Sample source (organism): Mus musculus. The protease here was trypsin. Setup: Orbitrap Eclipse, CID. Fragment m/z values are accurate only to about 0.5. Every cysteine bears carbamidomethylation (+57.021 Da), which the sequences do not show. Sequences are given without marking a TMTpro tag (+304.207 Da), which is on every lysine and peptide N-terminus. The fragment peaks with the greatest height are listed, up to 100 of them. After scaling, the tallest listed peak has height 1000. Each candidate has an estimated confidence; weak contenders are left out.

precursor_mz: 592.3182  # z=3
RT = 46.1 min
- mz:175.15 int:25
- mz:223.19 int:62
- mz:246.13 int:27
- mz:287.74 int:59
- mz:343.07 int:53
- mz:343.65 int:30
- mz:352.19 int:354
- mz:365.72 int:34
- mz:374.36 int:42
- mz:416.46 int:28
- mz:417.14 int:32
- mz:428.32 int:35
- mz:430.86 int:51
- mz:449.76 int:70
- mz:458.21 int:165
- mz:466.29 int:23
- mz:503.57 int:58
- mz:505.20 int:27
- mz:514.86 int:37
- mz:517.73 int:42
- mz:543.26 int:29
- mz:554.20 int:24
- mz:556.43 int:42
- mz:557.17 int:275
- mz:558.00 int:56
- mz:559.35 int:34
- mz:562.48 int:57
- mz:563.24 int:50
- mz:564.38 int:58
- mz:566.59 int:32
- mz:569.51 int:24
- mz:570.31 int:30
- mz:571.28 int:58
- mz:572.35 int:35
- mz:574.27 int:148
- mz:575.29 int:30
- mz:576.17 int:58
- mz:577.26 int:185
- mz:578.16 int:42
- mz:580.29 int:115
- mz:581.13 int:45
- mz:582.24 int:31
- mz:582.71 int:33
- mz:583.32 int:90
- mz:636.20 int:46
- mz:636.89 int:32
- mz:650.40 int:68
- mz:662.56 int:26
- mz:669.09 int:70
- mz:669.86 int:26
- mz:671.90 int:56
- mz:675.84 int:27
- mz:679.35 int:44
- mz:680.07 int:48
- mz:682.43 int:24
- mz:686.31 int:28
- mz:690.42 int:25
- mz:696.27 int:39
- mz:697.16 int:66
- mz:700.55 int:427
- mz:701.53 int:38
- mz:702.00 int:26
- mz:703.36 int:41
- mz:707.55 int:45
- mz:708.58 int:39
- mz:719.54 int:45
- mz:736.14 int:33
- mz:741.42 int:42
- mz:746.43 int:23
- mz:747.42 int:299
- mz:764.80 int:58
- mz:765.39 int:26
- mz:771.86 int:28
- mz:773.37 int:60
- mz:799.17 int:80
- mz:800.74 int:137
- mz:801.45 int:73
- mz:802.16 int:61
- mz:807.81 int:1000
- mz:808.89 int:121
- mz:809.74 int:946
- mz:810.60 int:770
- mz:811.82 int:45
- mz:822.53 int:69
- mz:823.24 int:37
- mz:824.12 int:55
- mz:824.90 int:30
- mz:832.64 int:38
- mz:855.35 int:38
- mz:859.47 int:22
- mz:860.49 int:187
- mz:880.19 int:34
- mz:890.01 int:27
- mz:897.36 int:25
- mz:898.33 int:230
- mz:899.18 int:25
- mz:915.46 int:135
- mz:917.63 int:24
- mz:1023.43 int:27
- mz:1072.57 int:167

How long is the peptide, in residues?
13 residues in total.

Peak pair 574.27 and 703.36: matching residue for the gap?
Delta = 129.09; match: glutamate (E) (residue mass 129.04).

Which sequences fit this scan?
SGQLGLPDEENRR, 0.99

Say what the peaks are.
352.19 (y5++), 747.42 (b5), 557.17 (y4-NH3), 898.33 (y7-NH3), 860.49 (b6), 577.26 (b3), 1072.57 (b8), 458.21 (y7++), 574.27 (y4), 800.74 (b12++), 915.46 (y7), 558.00 (y4-NH3 iso1), 578.16 (b3 iso1), 703.36 (y5), 575.29 (y4 iso1), 543.26 (y9++), 175.15 (y1), 690.42 (b4), 899.18 (y7-NH3 iso1)

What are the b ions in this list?
b3, b4, b5, b6, b8 and b12.

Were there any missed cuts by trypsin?
1 found, after R12.